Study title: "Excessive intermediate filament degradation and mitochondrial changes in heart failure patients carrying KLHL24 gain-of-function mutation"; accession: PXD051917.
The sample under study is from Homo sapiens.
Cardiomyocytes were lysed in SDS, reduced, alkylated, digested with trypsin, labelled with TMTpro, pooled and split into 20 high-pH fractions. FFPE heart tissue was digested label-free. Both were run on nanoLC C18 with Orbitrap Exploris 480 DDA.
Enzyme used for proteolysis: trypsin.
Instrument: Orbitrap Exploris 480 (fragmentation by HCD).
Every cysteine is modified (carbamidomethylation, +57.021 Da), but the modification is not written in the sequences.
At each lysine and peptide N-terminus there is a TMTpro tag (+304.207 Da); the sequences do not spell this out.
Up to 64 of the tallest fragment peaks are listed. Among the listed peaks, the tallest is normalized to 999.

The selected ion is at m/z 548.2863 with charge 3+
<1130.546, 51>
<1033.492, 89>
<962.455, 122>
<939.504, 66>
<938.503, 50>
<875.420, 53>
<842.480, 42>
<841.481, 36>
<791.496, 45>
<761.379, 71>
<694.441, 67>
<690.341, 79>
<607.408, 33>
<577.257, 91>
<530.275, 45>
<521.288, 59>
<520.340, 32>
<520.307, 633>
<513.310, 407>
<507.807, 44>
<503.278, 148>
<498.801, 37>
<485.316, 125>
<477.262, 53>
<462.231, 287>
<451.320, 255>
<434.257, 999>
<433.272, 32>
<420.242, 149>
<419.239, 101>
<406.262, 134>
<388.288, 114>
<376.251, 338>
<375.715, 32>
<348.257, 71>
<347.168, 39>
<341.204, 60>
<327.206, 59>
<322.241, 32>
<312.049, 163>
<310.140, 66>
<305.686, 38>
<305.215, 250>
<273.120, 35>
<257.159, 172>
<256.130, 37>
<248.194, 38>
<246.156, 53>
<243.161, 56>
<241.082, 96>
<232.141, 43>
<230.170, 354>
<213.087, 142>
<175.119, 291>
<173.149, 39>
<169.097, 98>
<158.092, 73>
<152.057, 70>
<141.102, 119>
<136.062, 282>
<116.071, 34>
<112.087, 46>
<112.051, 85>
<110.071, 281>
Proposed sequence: AHPASNAIDGTER
How sure: high, 99%
Next best: none in contention
Mods: only the fixed ones | Theoretical neutral mass: 1641.8395 Da | Matched intensity: 39% | Bond coverage: 10 of 12 | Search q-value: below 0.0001 | Taxon: Homo sapiens | Order not fixed by the main ion series: G10-E12
Matched peaks:
* 110.07 = immonium H
* 112.09 = immonium R-NH3
* 158.09 = y1-NH3
* 175.12 = y1
* 256.13 = int. PAS
* 257.16 = b2²⁺
* 273.12 = int. ASN
* 305.22 = whole tag
* 305.69 = b3²⁺
* 341.20 = b4²⁺
* 348.26 = a1
* 375.72 = b5-H2O²⁺
* 376.25 = b1
* 462.23 = y4
* 477.26 = b7²⁺
* 485.32 = a2
* 513.31 = b2
* 577.26 = y5
* 690.34 = y6
* 761.38 = y7
* 875.42 = y8
* 962.46 = y9
* 1033.49 = y10
* 1130.55 = y11